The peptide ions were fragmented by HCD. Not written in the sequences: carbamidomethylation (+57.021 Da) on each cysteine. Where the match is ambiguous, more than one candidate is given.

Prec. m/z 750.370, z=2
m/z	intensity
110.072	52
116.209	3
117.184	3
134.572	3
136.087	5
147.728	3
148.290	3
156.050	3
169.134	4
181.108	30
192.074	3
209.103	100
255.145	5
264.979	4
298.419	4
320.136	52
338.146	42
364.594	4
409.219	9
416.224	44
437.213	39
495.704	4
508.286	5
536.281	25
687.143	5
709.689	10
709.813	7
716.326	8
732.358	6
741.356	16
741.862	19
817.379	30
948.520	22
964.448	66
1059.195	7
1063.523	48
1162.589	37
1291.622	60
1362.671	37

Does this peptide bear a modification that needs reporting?
No modifications to list.

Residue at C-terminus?
Arginine, symbol R.

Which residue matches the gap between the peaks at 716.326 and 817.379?
Gap of 101.053 observed, consistent with residue mass 101.048 for threonine (T).

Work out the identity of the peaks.
y4 at 416.224; y7 at 716.326; y8 at 817.379; y9 at 964.448; y10 at 1063.523; y11 at 1162.589; y12 at 1291.622; y13 at 1362.671; b2 at 209.103; b3 at 338.146; b4 at 437.213; b5 at 536.281; y2-NH3 at 255.145; b3-H2O at 320.136; a2 at 181.108; a4 at 409.219; a5 at 508.286; p-H2O++ at 741.356; imm. H at 110.072; p-H2O++ M+1 at 741.862

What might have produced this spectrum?
HAEVVFTANDSGPR (0.90)

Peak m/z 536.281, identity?
Identity of m/z 536.281: b5 - the first 5 residues (HAEVV), charge 1+.